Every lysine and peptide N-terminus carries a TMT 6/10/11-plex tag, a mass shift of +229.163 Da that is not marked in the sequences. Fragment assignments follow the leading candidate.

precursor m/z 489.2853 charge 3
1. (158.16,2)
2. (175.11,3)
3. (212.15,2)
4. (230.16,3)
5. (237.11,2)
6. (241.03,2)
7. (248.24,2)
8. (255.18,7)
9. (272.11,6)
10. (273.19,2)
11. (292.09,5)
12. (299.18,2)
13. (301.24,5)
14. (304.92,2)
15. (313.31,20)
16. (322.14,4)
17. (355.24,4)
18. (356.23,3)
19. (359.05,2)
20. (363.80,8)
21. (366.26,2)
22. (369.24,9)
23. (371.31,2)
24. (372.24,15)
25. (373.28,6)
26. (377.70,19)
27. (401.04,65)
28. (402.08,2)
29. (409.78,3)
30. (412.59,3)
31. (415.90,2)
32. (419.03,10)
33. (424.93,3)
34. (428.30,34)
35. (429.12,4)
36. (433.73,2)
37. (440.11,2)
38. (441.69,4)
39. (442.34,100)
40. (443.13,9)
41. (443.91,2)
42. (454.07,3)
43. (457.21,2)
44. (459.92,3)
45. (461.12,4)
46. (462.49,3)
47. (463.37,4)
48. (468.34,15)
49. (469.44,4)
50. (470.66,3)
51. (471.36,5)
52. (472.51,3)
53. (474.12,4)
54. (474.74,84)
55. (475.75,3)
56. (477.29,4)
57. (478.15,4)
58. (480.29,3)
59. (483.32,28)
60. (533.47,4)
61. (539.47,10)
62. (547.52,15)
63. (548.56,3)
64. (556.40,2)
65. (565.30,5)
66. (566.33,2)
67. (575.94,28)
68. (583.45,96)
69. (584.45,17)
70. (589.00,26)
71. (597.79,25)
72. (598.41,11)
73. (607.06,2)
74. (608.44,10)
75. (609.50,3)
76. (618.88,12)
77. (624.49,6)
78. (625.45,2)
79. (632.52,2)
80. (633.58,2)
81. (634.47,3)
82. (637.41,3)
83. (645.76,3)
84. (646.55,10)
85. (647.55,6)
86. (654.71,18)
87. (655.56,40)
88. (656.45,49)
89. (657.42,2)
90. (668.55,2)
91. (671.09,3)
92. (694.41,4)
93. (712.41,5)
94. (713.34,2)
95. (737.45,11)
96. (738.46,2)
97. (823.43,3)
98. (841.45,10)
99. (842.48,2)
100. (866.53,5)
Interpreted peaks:
b6^2: 442.34
y5 or y10^2: 583.45
parent-H2O^3: 483.32
b9-H2O^2: 589.00
b9^2: 597.79
b4^2: 313.31
b5^2: 377.70
b8^2: 547.52
b2: 372.24
y4-H2O: 468.34
b10^2: 646.55
y7: 841.45
b4-NH3: 608.44
y2: 272.11
b1: 301.24
y6: 712.41
y1: 175.11
b4-NH3 13C: 609.50
y7 13C: 842.48
y6 13C: 713.34
Best candidate: AAPREEPLTPR
How sure: 0.99
Precursor error: +6.1 ppm
Explained intensity: 40%
Bonds covered: 8 of 10
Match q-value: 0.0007
Source protein: Phosphatidylinositol 3,4,5-trisphosphate 5-phosphatase 2 (INPPL1, O15357)
Position in protein: 950-960
Organism: Homo sapiens

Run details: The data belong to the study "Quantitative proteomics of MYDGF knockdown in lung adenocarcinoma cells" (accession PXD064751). The origin of the sample is Homo sapiens. Protease: trypsin. The mass spectrometer used was Orbitrap Fusion Lumos, with CID as the fragmentation method. Fragments were measured at unit resolution, so match them within 0.5 m/z.